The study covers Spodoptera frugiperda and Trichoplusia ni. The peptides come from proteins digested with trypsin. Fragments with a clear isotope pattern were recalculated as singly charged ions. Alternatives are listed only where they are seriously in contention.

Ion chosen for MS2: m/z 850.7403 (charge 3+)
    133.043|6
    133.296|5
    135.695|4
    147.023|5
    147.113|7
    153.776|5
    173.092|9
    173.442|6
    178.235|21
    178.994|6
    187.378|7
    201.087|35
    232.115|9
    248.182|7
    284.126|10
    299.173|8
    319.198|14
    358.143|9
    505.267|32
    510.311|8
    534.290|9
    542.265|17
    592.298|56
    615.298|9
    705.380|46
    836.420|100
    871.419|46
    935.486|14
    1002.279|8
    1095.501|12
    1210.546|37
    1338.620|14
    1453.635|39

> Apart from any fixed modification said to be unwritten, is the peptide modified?
Yes. To be listed: carbamidomethylation on C16.

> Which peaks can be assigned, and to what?
147.113 -> y1; 319.198 -> y3; 505.267 -> y5; 592.298 -> y6; 705.380 -> y7; 836.420 -> y8; 935.486 -> y9; 1210.546 -> y11; 1338.620 -> y13; 1453.635 -> y14; 201.087 -> b2; 615.298 -> b6; 871.419 -> b9; 173.092 -> a2; 299.173 -> int NAI; 133.043 -> C(cam) immonium

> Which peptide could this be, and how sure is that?
AEISDVANAILDGADC(cam)VMLSGETAK
Confidence: 99%
Not ruled out: none found

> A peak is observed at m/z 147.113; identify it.
What appears at m/z 147.113 is y1, namely the last residue (K), charge 1+.